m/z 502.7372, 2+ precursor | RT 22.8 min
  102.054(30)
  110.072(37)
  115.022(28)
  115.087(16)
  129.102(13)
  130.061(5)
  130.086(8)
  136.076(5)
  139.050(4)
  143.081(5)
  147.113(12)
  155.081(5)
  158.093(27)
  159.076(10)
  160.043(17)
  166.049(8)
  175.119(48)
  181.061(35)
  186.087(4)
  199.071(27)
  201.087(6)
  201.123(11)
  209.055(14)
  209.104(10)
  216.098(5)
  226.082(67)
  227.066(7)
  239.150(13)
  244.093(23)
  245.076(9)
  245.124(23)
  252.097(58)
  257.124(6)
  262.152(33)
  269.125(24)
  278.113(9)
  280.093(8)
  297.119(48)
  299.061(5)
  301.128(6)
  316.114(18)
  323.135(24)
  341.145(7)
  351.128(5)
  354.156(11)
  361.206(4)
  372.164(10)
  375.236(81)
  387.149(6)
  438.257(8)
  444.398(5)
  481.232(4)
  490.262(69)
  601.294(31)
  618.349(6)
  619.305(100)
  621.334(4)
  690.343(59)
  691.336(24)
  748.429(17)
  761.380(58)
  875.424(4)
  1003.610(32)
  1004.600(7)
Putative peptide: ENAAEDISR (0.99)
Modifications: none
Mass error: +2.8 ppm
Share of listed intensity explained: 60%
Bond coverage: 8 of 8
From protein: Alpha-1,4 glucan phosphorylase (glgP, A0A0B7H314)
Protein positions: 256-264
Measured neutral mass: 1003.460 Da
Fragment annotation:
  102.054(30) a1
  110.072(37) unknown
  115.022(28) unknown
  115.087(16) internal AA-CO
  129.102(13) unknown
  130.061(5) unknown
  130.086(8) unknown
  136.076(5) unknown
  139.050(4) unknown
  143.081(5) internal AA
  147.113(12) unknown
  155.081(5) unknown
  158.093(27) y1-NH3
  159.076(10) unknown
  160.043(17) unknown
  166.049(8) unknown
  175.119(48) y1
  181.061(35) unknown
  186.087(4) internal NA
  199.071(27) unknown
  201.087(6) internal AE
  201.123(11) internal IS
  209.055(14) unknown
  209.104(10) unknown
  216.098(5) a2
  226.082(67) b2-H2O
  227.066(7) b2-NH3
  239.150(13) unknown
  244.093(23) b2
  245.076(9) internal ED
  245.124(23) y2-NH3
  252.097(58) unknown
  257.124(6) internal NAA
  262.152(33) y2
  269.125(24) unknown
  278.113(9) unknown
  280.093(8) unknown
  297.119(48) b3-H2O
  299.061(5) unknown
  301.128(6) unknown
  316.114(18) internal AED
  323.135(24) unknown
  341.145(7) unknown
  351.128(5) unknown
  354.156(11) unknown
  361.206(4) unknown
  372.164(10) unknown
  375.236(81) y3
  387.149(6) internal AAED
  438.257(8) unknown
  444.398(5) unknown
  481.232(4) unknown
  490.262(69) y4
  601.294(31) y5-H2O
  618.349(6) unknown
  619.305(100) y5
  621.334(4) unknown
  690.343(59) y6
  691.336(24) unknown
  748.429(17) unknown
  761.380(58) y7
  875.424(4) y8
  1003.610(32) unknown
  1004.600(7) unknown

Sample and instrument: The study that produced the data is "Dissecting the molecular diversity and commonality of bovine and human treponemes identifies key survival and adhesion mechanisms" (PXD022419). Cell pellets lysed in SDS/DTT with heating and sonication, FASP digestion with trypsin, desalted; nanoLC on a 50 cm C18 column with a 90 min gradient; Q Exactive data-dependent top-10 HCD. The sample: material: cell pellet. The peptides come from proteins digested with trypsin. Instrument of acquisition: Q Exactive.